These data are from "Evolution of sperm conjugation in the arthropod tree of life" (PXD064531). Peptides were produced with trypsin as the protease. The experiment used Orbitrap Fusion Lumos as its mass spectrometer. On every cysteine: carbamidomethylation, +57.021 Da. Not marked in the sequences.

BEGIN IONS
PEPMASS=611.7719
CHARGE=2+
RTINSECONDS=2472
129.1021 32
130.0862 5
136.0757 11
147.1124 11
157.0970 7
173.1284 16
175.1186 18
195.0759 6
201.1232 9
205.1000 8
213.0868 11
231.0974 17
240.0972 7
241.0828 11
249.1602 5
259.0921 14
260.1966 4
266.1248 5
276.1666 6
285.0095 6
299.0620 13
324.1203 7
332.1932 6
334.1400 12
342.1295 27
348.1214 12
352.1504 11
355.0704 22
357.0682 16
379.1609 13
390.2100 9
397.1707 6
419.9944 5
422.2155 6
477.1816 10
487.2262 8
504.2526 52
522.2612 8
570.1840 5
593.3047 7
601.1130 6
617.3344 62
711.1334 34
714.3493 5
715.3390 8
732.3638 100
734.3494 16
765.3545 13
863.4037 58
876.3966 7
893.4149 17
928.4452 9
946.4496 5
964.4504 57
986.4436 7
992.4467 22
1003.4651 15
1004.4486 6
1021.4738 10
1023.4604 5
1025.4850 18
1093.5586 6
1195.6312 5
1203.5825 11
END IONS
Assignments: 175.1186 = y1+; 276.1666 = y2+; 390.2100 = y3+; 504.2526 = y4+; 617.3344 = y5+; 732.3638 = y6+; 863.4037 = y7+; 964.4504 = y8+; 259.0921 = b2+; 487.2262 = y4-NH3+; 714.3493 = y6-H2O+; 715.3390 = y6-NH3+; 946.4496 = y8-H2O+; 241.0828 = b2-H2O+; 342.1295 = b3-H2O+; 231.0974 = a2+; 348.1214 = internal-TMD
Assignment: EETMDINNTR
Posterior probability: 0.99
Modified residues: none | Molecular formula: C47H79N15O21S | Bond coverage: 8 of 9 | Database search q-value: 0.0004 | From protein: Dynein regulatory complex protein 1 (g.11809, A0A1B6H2U9) | Residues: 231-240